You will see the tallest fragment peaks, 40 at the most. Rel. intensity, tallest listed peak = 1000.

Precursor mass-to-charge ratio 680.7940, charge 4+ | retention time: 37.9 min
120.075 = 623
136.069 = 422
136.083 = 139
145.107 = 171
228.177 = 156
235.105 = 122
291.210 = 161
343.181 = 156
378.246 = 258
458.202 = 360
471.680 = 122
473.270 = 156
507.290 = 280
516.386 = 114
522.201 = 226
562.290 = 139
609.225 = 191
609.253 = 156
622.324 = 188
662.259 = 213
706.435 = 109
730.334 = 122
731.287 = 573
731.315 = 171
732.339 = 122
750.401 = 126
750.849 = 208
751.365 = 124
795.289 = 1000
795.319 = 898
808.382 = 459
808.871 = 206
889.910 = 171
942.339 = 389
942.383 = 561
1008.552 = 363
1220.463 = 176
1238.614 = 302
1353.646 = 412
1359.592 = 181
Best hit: (itraq4)-M(ox)DDSADFYDFDDDNK(itraq4)DESK(itraq4)
P(correct): 0.99
Next best: none in contention
Mods: an iTRAQ 4-plex tag on the N-terminus, oxidation on M1, an iTRAQ 4-plex tag on K15 and an iTRAQ 4-plex tag on K19 | Molecular formula: C106[13C]9H166N25[15N]3O46S | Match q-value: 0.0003 | Residues whose order the peaks leave open: M1-D3, A5-D6, N14-K15
What each peak is:
y1: 291.210
y2: 378.246
y3: 507.290
y4: 622.324
y6: 1008.552
y7 2+: 562.290
y8: 1238.614
y9: 1353.646
y10 2+: 750.849
y11 2+: 808.382
y12 2+: 889.910
b3: 522.201
b4: 609.225
b6: 795.289
b9: 1220.463
b3-CH4SO: 458.202
b5-H2O: 662.259

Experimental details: The sample originates from Arabidopsis thaliana. Sample details: material: root; fraction: SCX fraction 48. The proteins had been digested by trypsin. Spectrometer: TripleTOF 5600.